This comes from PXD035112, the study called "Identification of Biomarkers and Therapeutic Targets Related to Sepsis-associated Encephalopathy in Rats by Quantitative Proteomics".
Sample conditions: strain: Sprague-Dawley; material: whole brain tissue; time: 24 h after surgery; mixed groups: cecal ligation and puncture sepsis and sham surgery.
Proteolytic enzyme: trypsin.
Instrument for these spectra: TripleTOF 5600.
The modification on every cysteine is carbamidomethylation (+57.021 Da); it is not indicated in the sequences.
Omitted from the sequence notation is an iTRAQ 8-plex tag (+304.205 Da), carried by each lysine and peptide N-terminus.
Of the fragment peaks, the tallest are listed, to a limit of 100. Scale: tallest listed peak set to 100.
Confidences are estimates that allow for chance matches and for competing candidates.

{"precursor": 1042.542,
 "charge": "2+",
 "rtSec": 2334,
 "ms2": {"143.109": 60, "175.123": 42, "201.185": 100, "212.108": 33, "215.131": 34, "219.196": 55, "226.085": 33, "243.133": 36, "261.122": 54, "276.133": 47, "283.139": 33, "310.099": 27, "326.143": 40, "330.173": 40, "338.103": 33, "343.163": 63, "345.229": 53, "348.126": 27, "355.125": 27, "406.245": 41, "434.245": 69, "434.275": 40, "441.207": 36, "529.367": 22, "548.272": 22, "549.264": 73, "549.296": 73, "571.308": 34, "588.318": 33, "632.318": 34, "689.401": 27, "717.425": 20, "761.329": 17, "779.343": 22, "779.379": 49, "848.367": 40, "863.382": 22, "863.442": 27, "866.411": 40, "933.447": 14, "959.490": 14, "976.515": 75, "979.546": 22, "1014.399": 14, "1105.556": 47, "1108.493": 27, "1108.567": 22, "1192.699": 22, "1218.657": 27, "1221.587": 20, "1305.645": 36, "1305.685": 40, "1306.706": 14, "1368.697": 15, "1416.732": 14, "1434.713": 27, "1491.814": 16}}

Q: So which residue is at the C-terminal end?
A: The residue is arginine (R).

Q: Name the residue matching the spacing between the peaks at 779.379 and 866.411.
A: The spacing comes out at 87.032. That corresponds to serine (S), residue mass 87.032.

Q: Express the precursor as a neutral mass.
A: A neutral mass of 2083.069 Da follows from (m/z − 1.00728) × 2.

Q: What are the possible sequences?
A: {"EDTESLEIFQNEVAR": "99%"}

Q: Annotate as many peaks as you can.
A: y1 (175.123), int. NEV (343.163), y3 (345.229), b2 (549.296), y5 (588.318), b3-18 (632.318), b4 (779.379), y7 (863.442), b5 (866.411), y8-17 (959.490), y8 (976.515), y9 (1105.556), y10 (1218.657), y11 (1305.685), b9 (1368.697), y12-18 (1416.732), y12 (1434.713)

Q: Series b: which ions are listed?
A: b2, b4, b5 and b9.